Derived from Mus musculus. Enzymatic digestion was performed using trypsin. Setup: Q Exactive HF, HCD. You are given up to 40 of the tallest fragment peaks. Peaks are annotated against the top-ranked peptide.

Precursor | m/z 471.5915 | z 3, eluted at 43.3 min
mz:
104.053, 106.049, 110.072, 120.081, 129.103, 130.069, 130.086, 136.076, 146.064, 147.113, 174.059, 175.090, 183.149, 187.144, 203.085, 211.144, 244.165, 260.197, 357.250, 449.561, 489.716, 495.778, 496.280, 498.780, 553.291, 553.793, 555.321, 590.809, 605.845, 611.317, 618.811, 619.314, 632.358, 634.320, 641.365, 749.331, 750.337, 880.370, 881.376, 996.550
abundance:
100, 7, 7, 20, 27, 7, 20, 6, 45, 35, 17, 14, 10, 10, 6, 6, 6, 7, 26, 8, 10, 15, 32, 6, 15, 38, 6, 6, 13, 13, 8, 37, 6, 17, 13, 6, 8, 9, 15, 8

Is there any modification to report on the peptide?
No reportable modification.

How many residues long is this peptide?
Peptide length = 12 residues.

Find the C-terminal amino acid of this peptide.
Residue: lysine (K).

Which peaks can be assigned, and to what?
147.113  y1
260.197  y2
996.550  y8
498.780  y8 2+
555.321  y9 2+
605.845  y10 2+
641.365  y11 2+
203.085  b2
129.103  y1-H2O
130.086  y1-NH3
632.358  y11-H2O 2+
175.090  a2
104.053  imm(M)
136.076  imm(Y)

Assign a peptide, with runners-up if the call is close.
MATLYSRTQTLK
Reliability: firm, 99%